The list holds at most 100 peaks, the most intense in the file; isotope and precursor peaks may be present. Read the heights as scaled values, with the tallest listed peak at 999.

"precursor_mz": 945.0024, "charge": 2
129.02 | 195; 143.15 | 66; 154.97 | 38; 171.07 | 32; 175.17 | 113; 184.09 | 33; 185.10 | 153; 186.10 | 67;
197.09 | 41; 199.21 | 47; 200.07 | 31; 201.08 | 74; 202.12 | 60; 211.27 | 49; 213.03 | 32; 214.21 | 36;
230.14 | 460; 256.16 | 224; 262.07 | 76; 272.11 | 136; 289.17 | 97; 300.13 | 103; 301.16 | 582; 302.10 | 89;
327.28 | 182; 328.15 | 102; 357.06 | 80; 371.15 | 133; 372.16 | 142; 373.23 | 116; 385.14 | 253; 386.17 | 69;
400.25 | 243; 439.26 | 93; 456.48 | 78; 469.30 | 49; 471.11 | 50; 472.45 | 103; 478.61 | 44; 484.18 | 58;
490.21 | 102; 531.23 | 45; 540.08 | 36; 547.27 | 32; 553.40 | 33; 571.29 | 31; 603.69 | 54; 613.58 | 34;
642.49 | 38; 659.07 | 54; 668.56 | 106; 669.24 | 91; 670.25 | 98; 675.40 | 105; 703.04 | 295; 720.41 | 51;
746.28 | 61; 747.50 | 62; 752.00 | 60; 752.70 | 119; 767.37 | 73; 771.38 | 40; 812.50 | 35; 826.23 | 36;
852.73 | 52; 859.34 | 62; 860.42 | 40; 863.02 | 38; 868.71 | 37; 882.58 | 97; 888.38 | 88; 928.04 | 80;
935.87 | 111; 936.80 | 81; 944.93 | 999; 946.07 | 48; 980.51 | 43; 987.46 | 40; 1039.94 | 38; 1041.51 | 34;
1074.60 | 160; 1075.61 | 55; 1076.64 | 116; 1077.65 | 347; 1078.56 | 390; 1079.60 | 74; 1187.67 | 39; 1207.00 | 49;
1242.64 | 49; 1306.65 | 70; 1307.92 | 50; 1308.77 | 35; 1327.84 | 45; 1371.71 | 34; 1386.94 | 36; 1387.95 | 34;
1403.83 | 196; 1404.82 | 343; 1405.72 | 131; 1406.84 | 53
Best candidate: TQAVTSNLSGALAGKVEDK
How sure: 0.99
Next best: -
Mods: none; Mass error: +0.0 ppm; Explained intensity: 25%; Taxon: Mycolicibacterium smegmatis; Precursor neutral mass: 1887.990 Da; Stretches of unproven order: T1-Q2, T5-N7, G10-A11, G14-K15, V16-E17, D18-K19
Matched peaks: 262.07 [y(2)] | 490.21 [y(4)] | 675.40 [y(6)] | 746.28 [y(7)] | 859.34 [y(8)] | 987.46 [y(10)] | 1074.60 [y(11)] | 1187.67 [y(12)] | 230.14 [b(2)] | 301.16 [b(3)] | 400.25 [b(4)] | 129.02 [y(1)-H2O] | 642.49 [y(13)-H2O²⁺] | 213.03 [b(2)-NH3] | 484.18 [b(5)-NH3] | 571.29 [b(6)-NH3] | 372.16 [a(4)] | 935.87 [precursor-H2O²⁺] | 860.42 [y(8) M+1] | 1075.61 [y(11) M+1]

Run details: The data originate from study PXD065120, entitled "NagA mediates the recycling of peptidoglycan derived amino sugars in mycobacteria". Biological source: Mycolicibacterium smegmatis. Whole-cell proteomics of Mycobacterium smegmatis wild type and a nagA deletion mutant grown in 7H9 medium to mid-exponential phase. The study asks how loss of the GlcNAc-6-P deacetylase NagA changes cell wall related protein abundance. Conditions of this sample: material: whole cells; medium: Middlebrook 7H9; time: mid-exponential phase (OD600 0.8); genotype: wild type. Enzyme used for proteolysis: trypsin. The mass spectrometer used for acquisition was Orbitrap Fusion. Fragment m/z values are accurate only to about 0.5.